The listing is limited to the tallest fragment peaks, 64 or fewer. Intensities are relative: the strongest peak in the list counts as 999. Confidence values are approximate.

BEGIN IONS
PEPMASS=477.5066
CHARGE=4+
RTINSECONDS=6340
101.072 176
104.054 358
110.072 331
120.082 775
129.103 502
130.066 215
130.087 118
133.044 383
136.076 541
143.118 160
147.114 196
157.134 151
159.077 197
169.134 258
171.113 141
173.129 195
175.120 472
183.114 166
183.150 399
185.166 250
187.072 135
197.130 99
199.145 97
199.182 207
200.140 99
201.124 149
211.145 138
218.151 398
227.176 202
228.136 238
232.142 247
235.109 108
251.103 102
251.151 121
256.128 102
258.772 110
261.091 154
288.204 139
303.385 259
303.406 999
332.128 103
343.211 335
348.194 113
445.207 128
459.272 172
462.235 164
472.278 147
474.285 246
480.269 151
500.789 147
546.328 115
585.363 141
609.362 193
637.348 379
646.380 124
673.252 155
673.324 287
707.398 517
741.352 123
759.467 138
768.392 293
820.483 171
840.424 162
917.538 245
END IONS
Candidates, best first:
- LNSFIC(+57.02)PGTPIGGLHPAR (confidence 90%)
Mods: carbamidomethylation on C6; Chemical formula: C85H135N25O23S; Calculated monoisotopic mass: 1905.9883 Da; Precursor mass error: +4.7 ppm; Matched intensity: 31%; Cleavages seen: 8 of 17; Neutral mass: 1905.997 Da; Order taken from the database: L1-N2, S3-F4, I5-T9, G12-L14, P16-A17
Annotation:
175.12	y1
343.21	y3
480.27	y4
707.40	y7
820.48	y8
917.54	y9
459.27	y9^2
228.14	b2
462.24	b4
500.79	y10-H2O^2
445.21	b4-NH3
200.14	a2
256.13	int(PGT)
348.19	int(SFI)
110.07	imm. H
120.08	imm. F
133.04	imm. C(cam)

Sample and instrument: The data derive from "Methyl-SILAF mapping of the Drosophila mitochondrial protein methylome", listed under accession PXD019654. The sample comes from Drosophila melanogaster. Cleavage enzyme: trypsin. The method of fragmentation was HCD.